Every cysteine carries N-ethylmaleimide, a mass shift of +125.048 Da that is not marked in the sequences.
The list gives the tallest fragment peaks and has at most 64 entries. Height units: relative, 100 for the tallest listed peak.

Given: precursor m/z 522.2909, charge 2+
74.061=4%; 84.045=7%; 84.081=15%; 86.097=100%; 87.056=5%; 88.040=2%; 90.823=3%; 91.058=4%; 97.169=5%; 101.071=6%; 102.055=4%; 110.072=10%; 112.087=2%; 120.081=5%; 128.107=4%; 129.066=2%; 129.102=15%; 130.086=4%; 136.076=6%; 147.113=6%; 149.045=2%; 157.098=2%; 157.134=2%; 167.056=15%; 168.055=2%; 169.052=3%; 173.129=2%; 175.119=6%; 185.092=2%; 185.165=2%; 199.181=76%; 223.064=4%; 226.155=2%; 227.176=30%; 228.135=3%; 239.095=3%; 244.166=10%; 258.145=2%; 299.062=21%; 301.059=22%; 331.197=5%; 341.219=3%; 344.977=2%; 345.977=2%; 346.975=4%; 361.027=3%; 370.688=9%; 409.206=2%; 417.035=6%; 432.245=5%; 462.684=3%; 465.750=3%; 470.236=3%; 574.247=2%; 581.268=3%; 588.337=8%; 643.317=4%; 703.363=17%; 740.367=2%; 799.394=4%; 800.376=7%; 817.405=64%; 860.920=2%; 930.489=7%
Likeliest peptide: LLNN(deam)GVTSPK, probability 99%
PTMs: deamidation on N4
Precursor error: +1.3 ppm
Share of listed intensity explained: 68%
Bond coverage: 8 of 9
Protein match: Dynein heavy chain, cytoplasmic (Dhc64C, P37276)
Protein's organism: Drosophila melanogaster
Order not shown by the fragments: G5-V6
Annotation:
74.061=4% (Imm-T); 84.045=7% (?); 84.081=15% (Imm-K-17); 86.097=100% (Imm-L/I); 87.056=5% (Imm-N); 88.040=2% (?); 90.823=3% (?); 91.058=4% (?); 97.169=5% (?); 101.071=6% (?); 102.055=4% (?); 110.072=10% (?); 112.087=2% (?); 120.081=5% (?); 128.107=4% (?); 129.066=2% (?); 129.102=15% (y1-18); 130.086=4% (y1-17); 136.076=6% (?); 147.113=6% (y1); 149.045=2% (?); 157.098=2% (int. GV); 157.134=2% (?); 167.056=15% (?); 168.055=2% (?); 169.052=3% (?); 173.129=2% (?); 175.119=6% (?); 185.092=2% (int. SP); 185.165=2% (?); 199.181=76% (a2); 223.064=4% (?); 226.155=2% (y2-18); 227.176=30% (b2); 228.135=3% (int. LN); 239.095=3% (?); 244.166=10% (y2); 258.145=2% (int. GVT); 299.062=21% (?); 301.059=22% (?); 331.197=5% (y3); 341.219=3% (b3); 344.977=2% (?); 345.977=2% (?); 346.975=4% (?); 361.027=3% (?); 370.688=9% (?); 409.206=2% (y8(2+)); 417.035=6% (?); 432.245=5% (y4); 462.684=3% (?); 465.750=3% (y9(2+)); 470.236=3% (?); 574.247=2% (?); 581.268=3% (?); 588.337=8% (y6); 643.317=4% (?); 703.363=17% (y7); 740.367=2% (?); 799.394=4% (y8-18); 800.376=7% (y8-17); 817.405=64% (y8); 860.920=2% (?); 930.489=7% (y9)

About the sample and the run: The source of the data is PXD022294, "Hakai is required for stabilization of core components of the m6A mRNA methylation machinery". Organism of origin: Drosophila melanogaster. Conditions of this sample: strain: S2R+; material: cells; genotype: control knockdown (lacZ dsRNA). The proteins underwent trypsin digestion. Tandem mass spectra were obtained on Q Exactive Plus by means of HCD fragmentation.